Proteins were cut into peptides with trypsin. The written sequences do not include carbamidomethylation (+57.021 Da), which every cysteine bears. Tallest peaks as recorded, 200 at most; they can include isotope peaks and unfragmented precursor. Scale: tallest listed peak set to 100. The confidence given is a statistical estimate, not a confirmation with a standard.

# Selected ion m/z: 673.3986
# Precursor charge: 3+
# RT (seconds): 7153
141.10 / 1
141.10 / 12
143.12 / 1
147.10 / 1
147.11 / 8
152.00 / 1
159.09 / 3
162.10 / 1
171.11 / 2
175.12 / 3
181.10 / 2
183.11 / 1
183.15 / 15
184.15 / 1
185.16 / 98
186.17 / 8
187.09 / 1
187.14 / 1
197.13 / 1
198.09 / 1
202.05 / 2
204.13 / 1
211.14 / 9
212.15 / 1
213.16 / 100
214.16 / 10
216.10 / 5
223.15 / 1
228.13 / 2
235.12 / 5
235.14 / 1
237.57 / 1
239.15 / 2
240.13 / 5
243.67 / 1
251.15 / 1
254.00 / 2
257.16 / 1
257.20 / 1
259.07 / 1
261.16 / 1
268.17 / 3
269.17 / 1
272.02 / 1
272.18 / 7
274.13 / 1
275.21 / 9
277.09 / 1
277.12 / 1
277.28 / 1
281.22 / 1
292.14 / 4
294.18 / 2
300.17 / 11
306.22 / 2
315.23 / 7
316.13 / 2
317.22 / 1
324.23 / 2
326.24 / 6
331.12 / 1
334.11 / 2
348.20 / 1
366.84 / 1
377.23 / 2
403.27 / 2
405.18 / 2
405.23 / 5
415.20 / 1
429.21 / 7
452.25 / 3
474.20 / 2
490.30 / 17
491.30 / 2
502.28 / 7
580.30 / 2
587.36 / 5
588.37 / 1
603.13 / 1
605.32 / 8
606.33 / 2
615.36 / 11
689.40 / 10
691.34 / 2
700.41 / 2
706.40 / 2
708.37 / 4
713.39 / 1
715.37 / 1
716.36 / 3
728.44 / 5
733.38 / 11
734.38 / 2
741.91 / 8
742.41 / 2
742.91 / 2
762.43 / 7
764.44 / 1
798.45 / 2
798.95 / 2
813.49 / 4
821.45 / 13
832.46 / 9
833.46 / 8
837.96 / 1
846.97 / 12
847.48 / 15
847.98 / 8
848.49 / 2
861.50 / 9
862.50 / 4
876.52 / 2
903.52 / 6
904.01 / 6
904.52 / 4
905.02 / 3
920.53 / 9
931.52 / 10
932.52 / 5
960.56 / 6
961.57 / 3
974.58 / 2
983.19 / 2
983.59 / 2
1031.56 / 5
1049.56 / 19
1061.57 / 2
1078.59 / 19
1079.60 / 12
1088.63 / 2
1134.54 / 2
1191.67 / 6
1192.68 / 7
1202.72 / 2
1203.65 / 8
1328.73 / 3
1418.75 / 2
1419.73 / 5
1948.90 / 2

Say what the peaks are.
LG-CO internal = 143.12, y1 = 147.11, LG internal = 171.11, LP-CO internal = 183.15, LP-CO internal M+1 = 184.15, a2 = 185.16, a2 M+1 = 186.17, SQ-H2O internal = 198.09, LP internal = 211.14, LP internal M+1 = 212.15, b2 = 213.16, b2 M+1 = 214.16, SQ internal = 216.10, HL-CO internal = 223.15, VQ internal = 228.13, PH internal = 235.12, HL internal = 251.15, QK internal = 257.16, y2-H2O = 257.20, LF internal = 261.16, PLG internal = 268.17, PLG internal M+1 = 269.17, y2 = 275.21, GPH internal = 292.14, LPL internal = 324.23, b3 = 326.24, QDS internal = 331.12, PHL internal = 348.20, y3 = 403.27, LGPH internal = 405.23, y4 = 490.30, y4 M+1 = 491.30, PLGPH internal = 502.28, y5 = 605.32, PLGPHL internal = 615.36, y12^2 = 713.39, y6-H2O = 715.37, y6-NH3 = 716.36, y6 = 733.38, y6 M+1 = 734.38, y13^2 = 741.91, y13^2 M+1 = 742.41, y13^2 M+2 = 742.91, y14^2 = 798.45, y14^2 M+1 = 798.95, y7 = 832.46, y7 M+1 = 833.46, y15-H2O^2 = 837.96, y15^2 = 846.97, y15^2 M+1 = 847.48, y15^2 M+2 = 847.98, y15^2 M+3 = 848.49, y16^2 = 903.52, y16^2 M+1 = 904.01, y16^2 M+2 = 904.52, y16^2 M+3 = 905.02, y8 = 931.52, y8 M+1 = 932.52, y9-NH3 = 1061.57, y9 = 1078.59, y9 M+1 = 1079.60, y10 = 1191.67, y10 M+1 = 1192.68, y11 = 1328.73

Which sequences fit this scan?
- IVLPLGPHLFVVQDSQKK, probability 0.99

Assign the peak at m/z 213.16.
Ion b2 is the peak at m/z 213.16: the first 2 residues (IV), charge 1+.